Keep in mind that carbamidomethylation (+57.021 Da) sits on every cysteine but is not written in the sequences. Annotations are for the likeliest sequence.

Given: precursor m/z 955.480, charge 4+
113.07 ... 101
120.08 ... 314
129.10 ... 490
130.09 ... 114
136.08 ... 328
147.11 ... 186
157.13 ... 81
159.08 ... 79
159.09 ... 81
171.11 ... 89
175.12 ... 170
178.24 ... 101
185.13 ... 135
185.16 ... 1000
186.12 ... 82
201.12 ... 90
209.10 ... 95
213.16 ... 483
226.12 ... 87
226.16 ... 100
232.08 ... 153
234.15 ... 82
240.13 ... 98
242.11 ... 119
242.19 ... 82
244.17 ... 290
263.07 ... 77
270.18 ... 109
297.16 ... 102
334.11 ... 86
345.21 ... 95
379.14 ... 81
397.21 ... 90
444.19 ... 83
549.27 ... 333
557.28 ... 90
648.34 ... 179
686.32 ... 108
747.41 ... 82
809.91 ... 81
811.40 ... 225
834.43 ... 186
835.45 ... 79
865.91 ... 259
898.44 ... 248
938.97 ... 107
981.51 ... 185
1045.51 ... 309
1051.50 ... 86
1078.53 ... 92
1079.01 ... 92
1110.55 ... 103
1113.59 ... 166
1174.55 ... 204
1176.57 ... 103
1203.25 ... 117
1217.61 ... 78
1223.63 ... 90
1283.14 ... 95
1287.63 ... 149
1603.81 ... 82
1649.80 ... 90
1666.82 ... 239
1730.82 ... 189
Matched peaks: 147.11 = y1 +K, 244.17 = y2 +P, 345.21 = y3 +T, 549.27 = y5 +GM(ox), 648.34 = y6 +V, 811.40 = y7 +Y, 898.44 = y8 +S, 1045.51 = y9 +F, 1174.55 = y10 +E, 1730.82 = y16, 865.91 = y16^2+, 213.16 = b2 +VL, 270.18 = b3 +G, 129.10 = y1-H2O, 130.09 = y1-NH3, 226.16 = y2-H2O, 747.41 = y7-CH4SO, 981.51 = y9-CH4SO, 1110.55 = y10-CH4SO, 1223.63 = y11-CH4SO, 1666.82 = y16-CH4SO, 185.16 = a2, 242.19 = a3, 159.08 = int. GT, 171.11 = int. LG, 186.12 = int. GK, 226.12 = int. PAG, 297.16 = int. PAGA, 444.19 = int. PAGAM(ox), 557.28 = int. PAGAM(ox)L, 120.08 = Imm-F, 136.08 = Imm-Y
Proposed peptide: VLGTTDGAQTDLDGKFELKVPAGAM(ox)LEFSYVGM(ox)TPK 90%
PTMs: oxidation on M25 and oxidation on M33 | Elemental formula: C169H268N40O56S2 | Calculated monoisotopic mass: 3817.8794 Da | Cleavages seen: 12 of 35 | Neutral mass: 3817.891 Da

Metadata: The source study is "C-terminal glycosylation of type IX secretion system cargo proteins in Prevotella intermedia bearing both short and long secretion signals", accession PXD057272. Sampled organism(s): Prevotella intermedia ATCC 25611 = DSM 20706. The sample: strain: ATCC 25611; medium: brain-heart infusion and tryptic soy broth with hemin, vitamin K and cysteine; time: 24 h growth. Proteolysis: trypsin. The measurements were made on Orbitrap Fusion Lumos.